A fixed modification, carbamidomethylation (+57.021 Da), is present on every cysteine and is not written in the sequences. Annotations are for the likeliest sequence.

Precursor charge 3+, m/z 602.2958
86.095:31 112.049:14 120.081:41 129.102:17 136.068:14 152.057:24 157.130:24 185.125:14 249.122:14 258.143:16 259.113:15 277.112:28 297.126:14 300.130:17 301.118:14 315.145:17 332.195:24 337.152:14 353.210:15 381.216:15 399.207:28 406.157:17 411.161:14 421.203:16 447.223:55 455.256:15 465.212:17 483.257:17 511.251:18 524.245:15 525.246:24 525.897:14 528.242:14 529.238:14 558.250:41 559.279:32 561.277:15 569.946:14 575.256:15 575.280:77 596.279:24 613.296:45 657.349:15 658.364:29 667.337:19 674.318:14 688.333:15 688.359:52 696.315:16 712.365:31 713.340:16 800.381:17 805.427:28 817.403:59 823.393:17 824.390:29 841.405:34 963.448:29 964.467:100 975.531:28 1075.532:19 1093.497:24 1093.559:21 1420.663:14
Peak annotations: y3 +GQK (332.195), y4 +D (447.223), y5 +Q (575.280), y6 +I (688.359), y7 +E (817.403), y8 +F (964.467), y9 +E (1093.497), b2 +LA (185.125), b6 (613.296), b7 +V (712.365), b8 +E (841.405), y1-H2O (129.102), y2-NH3 (258.143), y5-NH3 (558.250), y7-NH3 (800.381), b6-NH3 (596.279), b8-H2O (823.393), b8-NH3 (824.390), internal GQN (300.130), immonium L/I (86.095), immonium F (120.081)
Suggested sequence: LAEGQNVEFEIQDGQK (confident)
Modified residues: none | Chemical formula: C77H121N21O29 | Calculated mass: 1803.8639 Da | Error: +0.9 ppm | Explained intensity: 50% | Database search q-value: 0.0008 | Taxon: Escherichia coli | Specificity: one end was not made by the enzyme

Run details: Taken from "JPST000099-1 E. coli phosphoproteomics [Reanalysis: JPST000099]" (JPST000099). Organism: Escherichia coli. Sample conditions: extract: phosphopeptide enrichment. The proteins underwent trypsin digestion. Instrument for these spectra: TripleTOF 5600.